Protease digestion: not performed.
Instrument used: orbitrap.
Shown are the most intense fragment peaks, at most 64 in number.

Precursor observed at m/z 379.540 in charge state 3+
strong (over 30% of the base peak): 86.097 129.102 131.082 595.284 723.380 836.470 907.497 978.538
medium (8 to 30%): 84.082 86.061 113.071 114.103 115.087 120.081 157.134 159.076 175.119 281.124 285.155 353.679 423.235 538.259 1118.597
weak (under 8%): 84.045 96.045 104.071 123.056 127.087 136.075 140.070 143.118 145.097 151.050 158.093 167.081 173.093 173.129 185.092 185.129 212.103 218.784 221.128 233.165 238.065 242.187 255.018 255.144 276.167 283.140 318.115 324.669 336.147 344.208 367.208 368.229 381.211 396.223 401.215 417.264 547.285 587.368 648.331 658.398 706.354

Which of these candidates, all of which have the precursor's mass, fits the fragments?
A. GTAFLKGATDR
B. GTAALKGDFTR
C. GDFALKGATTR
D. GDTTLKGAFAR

Choose B, GTAALKGDFTR. Matches among the b and y ions: 4 for A, 10 for B, 2 for C and 1 for D.

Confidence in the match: 0.99
Peak annotations:
mz,ion
84.082,imm K-NH3
86.097,imm L/I
120.081,imm F
131.082,a2
145.097,internal-TA-CO
157.134,internal-AL-CO
158.093,y1-NH3
159.076,b2
173.093,internal-TA
175.119,y1
185.129,internal-AL
212.103,b3-H2O
242.187,internal-LK
276.167,y2
283.140,b4-H2O
353.679,y6-NH3^2+
396.223,b5-H2O
423.235,y3
538.259,y4
595.284,y5
706.354,y6-NH3
723.380,y6
836.470,y7
907.497,y8
978.538,y9